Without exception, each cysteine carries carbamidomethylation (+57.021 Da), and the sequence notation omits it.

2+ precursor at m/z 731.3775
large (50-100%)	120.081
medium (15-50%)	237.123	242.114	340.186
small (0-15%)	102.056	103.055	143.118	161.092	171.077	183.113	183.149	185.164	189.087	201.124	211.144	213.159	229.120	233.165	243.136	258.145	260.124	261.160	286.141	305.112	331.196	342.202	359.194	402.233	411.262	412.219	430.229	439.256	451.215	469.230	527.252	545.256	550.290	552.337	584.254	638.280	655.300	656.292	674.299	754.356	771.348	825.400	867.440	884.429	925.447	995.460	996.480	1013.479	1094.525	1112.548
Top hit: TSAVADEPIEVLFA (0.99)
Mods: none | Chemical formula: C66H104N14O23 | Intensity explained: 92% | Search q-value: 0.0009
Annotation: {"imm E": 102.056, "imm F": 120.081, "a2": 161.092, "b2-H2O": 171.077, "internal PI-CO": 183.149, "internal VL-CO": 185.164, "b2": 189.087, "internal EV-CO": 201.124, "internal PI": 211.144, "internal VL": 213.159, "internal EV": 229.120, "internal LF-CO": 233.165, "y2": 237.123, "b3-H2O": 242.114, "internal IE": 243.136, "internal SAV": 258.145, "b3": 260.124, "internal LF": 261.160, "internal VAD": 286.141, "a4": 331.196, "internal EPI": 340.186, "internal IEV": 342.202, "b4": 359.194, "a5": 402.233, "b5-H2O": 412.219, "b5": 430.229, "internal PIEV": 439.256, "internal EPIE": 469.230, "b6": 545.256, "internal PIEVL": 552.337, "b7-H2O": 656.292, "b7": 674.299, "b8": 771.348, "b9": 884.429, "b10-H2O": 995.460, "b10": 1013.479, "b11": 1112.548}

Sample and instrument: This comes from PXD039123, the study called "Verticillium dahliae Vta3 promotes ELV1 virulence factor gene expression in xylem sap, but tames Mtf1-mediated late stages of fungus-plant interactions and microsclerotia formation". This sample is of Verticillium dahliae JR2 origin. Recorded for this sample: strain: JR2; material: mycelium; medium: potato dextrose medium; time: 5 days growth; extract: GFP-Trap pull-down eluate. Protein cleavage by trypsin. Instrument = Q Exactive HF. Note that fragments of known charge are reported as if singly charged.